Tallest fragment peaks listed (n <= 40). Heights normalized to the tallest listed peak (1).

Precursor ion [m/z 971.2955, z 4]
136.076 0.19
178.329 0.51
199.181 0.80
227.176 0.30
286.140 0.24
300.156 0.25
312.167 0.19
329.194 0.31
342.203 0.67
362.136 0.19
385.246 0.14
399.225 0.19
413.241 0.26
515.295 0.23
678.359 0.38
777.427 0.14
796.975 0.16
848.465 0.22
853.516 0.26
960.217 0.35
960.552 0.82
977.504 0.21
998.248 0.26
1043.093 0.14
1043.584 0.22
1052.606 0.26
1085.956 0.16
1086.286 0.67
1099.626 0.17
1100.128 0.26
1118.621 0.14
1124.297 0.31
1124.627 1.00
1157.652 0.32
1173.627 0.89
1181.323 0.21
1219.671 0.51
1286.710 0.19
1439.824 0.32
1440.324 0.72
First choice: LLDAVDTYIPVPARDLEK(+229.16)PFLLPVEAVYSVPGR
Reliability: strong
Formula: C179[13C]4H290N41[15N]O50 | Theoretical neutral mass: 3881.1546 Da | Precursor mass error: -0.4 ppm | Matched intensity: 69% | Backbone bonds with an ion: 14 of 32 | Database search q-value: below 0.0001 | Observed mass: 3881.153 Da
Labelled peaks:
ion	m/z
y3	329.194
y5	515.295
y6	678.359
y7	777.427
y8	848.465
y9	977.504
y11	1173.627
y12	1286.710
y24²⁺	1439.824
y24³⁺	960.217
y27³⁺	1085.956
y28³⁺	1124.297
b2	227.176
b3	342.203
b4	413.241
y3-NH3	312.167
a2	199.181
a4	385.246
int DAV	286.140
int LDA	300.156
int LDAV	399.225
imm Y	136.076
y24³⁺ isotope	960.552
y28³⁺ isotope	1124.627
y24²⁺ isotope	1440.324

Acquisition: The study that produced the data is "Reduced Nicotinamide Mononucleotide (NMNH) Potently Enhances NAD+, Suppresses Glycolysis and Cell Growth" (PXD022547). Sample from Homo sapiens. The sample: material: cultured cells. Digestion of the proteins employed trypsin. Instrument: Orbitrap Fusion Lumos, HCD.